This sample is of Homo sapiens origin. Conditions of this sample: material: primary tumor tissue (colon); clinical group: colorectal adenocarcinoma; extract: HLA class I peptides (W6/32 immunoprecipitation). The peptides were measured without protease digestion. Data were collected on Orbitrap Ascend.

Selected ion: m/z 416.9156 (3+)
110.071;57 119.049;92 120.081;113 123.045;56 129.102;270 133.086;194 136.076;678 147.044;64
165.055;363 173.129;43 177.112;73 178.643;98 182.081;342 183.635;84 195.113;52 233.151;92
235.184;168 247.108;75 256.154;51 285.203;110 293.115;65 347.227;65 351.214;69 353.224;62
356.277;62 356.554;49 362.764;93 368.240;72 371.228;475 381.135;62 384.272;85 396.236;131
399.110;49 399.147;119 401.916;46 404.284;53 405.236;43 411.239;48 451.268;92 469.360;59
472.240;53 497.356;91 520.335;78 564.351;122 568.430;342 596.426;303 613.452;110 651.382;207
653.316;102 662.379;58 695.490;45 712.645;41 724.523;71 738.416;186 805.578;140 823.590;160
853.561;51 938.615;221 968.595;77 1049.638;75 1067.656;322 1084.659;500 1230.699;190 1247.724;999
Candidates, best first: {"RKVLVKVDEY": 0.99}
Modifications: none; Formula: C57H97N15O16; Calculated mass: 1247.7238 Da; Precursor mass error: +1.0 ppm; Explained intensity: 36%; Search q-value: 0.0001; Species: Homo sapiens; Measured neutral mass: 1247.725 Da; Stretches of unproven order: R1-K2
Peaks accounted for:
ion	m/z
immonium Y	136.076
y1	182.081
b3-H2O^2	183.635
b2	285.203
y2-H2O	293.115
a3	356.277
b6^2	362.764
b3	384.272
precursor-NH3^3	411.239
a4	469.360
int. KVDE	472.240
b4	497.356
a5	568.430
b5	596.426
y5	653.316
b6	724.523
b7-H2O	805.578
b7	823.590
b8	938.615
b9	1067.656